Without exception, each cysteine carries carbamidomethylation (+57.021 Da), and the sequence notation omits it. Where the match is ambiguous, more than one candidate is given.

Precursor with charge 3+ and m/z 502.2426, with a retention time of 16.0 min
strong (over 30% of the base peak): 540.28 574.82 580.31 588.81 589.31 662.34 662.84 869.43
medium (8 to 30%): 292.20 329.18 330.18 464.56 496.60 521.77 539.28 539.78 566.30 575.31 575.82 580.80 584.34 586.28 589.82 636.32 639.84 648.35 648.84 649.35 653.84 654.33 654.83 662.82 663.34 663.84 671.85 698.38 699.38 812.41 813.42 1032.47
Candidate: YKDQTGNNRVFY
Match confidence: 0.99
Molecular formula: C67H97N19O21 | Precursor error: -3.1 ppm | Explained intensity: 38% | Bond coverage: 8 of 11 | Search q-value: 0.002 | Source protein: Retinoschisin (RS1, O15537) | Position in protein: 166-177 | Order not fixed by the main ion series: Y1-K2, D3-T5
Fragment assignments:
329.18,y2
584.34,y4
698.38,y5
812.41,y6
869.43,y7
292.20,b2
636.32,b5
539.28,b9^2+
588.81,b10^2+
662.34,b11^2+
566.30,y4-H2O
496.60,parent-H2O^3+
699.38,y5 M+1
813.42,y6 M+1

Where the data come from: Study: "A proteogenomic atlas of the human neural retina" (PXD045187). The sample material stems from Homo sapiens. Experimental condition: material: neural retina; clinical group: healthy (no visual impairment). Digested with chymotrypsin. Instrument of acquisition: timsTOF Pro 2. Fragment m/z values are accurate only to about 0.5.